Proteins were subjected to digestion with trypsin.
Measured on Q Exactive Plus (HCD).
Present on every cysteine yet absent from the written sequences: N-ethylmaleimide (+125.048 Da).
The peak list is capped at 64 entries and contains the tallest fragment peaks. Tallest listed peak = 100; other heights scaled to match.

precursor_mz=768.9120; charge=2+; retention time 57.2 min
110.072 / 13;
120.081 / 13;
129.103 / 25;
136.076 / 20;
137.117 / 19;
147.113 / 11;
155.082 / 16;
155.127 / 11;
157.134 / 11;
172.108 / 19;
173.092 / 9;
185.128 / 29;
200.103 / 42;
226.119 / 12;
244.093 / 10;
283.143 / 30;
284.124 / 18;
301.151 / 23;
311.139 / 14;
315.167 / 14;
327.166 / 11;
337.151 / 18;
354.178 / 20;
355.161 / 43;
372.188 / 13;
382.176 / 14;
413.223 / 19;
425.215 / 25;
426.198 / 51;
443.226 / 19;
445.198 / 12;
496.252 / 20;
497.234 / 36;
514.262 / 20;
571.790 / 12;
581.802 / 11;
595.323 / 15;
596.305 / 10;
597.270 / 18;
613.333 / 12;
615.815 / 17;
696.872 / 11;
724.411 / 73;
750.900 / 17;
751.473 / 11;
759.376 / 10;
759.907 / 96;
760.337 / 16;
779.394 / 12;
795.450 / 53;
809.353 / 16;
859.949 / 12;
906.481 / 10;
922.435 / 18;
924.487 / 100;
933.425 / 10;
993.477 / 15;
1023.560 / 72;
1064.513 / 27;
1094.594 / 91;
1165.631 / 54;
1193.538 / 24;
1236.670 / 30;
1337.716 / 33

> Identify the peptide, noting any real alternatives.
QATAAAVEAPTLGSNK[Label:13C(6)15N(2)] (99%)

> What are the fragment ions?
924.487 = y9; 759.907 = p-H2O^2+; 1094.594 = y11; 724.411 = y7; 1023.560 = y10; 1165.631 = y12; 795.450 = y8; 426.198 = b5-NH3; 355.161 = b4-NH3; 200.103 = b2; 497.234 = b6-NH3; 1337.716 = y14; 1236.670 = y13; 283.143 = b3-H2O; 425.215 = b5-H2O; 301.151 = b3; 514.262 = b6; 354.178 = b4-H2O; 496.252 = b6-H2O; 137.117 = y1-H2O; 172.108 = a2; 443.226 = b5; 413.223 = y4; 284.124 = b3-NH3; 155.082 = internal AT-H2O; 595.323 = b7-H2O; 315.167 = internal ATAA; 372.188 = b4; 613.333 = b7; 155.127 = y1; 596.305 = b7-NH3; 906.481 = y9-H2O; 173.092 = internal AT